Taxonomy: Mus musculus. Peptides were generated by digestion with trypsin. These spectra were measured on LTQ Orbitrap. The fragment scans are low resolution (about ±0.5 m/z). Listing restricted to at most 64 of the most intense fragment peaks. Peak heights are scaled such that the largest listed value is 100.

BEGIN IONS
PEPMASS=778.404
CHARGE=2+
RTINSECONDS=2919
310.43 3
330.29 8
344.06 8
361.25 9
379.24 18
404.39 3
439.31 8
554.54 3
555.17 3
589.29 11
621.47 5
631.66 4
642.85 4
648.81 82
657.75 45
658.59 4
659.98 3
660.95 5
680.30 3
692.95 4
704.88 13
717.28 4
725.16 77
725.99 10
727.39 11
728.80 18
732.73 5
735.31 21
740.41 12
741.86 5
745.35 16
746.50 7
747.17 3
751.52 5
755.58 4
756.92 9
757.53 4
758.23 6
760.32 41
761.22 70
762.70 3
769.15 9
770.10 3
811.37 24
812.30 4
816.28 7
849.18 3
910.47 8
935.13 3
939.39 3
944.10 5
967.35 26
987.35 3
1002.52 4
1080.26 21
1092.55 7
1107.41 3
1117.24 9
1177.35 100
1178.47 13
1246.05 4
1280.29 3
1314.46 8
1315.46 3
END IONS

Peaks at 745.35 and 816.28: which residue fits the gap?
They sit 70.93 apart, and that matches alanine (A) (residue mass 71.04).

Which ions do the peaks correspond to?
ion	m/z
y(10)	1177.35
y(11)-H2O++	648.81
y(11)++	657.75
y(8)	967.35
y(6)	811.37
y(9)	1080.26
b(3)	379.24
b(7)	745.35
y(10) 13C	1178.47
y(5)	740.41
b(5)	589.29
b(7)-H2O	727.39
precursor-H2O++	769.15
b(3)-H2O	361.25
y(11)	1314.46
y(3)	439.31
y(7)	910.47
b(7) 13C	746.50
b(8)	816.28
y(6) 13C	812.30
b(9)	1002.52
y(11) 13C	1315.46

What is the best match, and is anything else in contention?
- LQHPLGVAWDEER(+6.02) [0.99]

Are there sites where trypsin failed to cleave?
None.

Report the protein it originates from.
NHL repeat-containing protein 2 (Nhlrc2, Q8BZW8), residues 474 to 486.

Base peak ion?
Peak m/z 1177.35 -> y(10): the last 10 residues (PLGVAWDEER), charge 1+.

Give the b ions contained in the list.
b3, b5, b7, b8 and b9.